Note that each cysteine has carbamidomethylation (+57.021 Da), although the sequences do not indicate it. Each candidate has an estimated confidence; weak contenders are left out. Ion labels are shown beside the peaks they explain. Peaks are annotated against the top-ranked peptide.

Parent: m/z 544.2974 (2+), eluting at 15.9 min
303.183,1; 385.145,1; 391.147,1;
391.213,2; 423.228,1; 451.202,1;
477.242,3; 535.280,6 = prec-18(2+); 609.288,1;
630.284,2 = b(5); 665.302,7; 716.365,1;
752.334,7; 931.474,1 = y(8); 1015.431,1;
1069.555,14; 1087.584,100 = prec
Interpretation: RQDETLGLR (0.90)
Formula: C44H78N16O16
Theoretical neutral mass: 1086.5782 Da
Mass error: +1.9 ppm
Matched intensity: 73%
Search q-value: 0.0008
Order taken from the database: Q2-T5, L6-R9

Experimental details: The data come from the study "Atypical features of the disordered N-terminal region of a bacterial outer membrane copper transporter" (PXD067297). Source organism: Caulobacter vibrioides NA1000. The sample: strain: NA1000; medium: PYE. Proteolysis: trypsin. For these measurements the instrument was timsTOF Pro.